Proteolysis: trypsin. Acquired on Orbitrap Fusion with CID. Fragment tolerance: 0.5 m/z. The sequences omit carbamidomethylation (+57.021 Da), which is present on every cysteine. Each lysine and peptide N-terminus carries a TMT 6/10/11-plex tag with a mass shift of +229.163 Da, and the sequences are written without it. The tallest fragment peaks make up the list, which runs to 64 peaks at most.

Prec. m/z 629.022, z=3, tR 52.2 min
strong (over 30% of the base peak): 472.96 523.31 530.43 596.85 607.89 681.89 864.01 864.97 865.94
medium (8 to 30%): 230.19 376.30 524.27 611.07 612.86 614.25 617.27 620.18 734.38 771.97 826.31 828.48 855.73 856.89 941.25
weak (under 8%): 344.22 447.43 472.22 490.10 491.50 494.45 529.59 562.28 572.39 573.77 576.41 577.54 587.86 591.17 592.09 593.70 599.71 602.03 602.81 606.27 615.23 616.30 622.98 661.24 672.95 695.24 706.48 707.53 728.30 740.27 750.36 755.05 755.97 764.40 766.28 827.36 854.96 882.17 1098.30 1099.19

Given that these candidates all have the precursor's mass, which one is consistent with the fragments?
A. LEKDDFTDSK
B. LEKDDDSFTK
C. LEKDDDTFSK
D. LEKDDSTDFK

D
Matching the b and y ions to the spectrum gives 9 for A, 10 for B, 10 for C and 12 for D.

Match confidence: near certain, 99%
Fragment ions:
530.43	b5++
681.89	b8++
472.96	b4++
523.31	y2
826.31	y5
620.18	y3-H2O
376.30	y1
941.25	y6
524.27	y2 isotope
771.97	y9++
707.53	y8++
827.36	y5 isotope
573.77	b6++
472.22	b2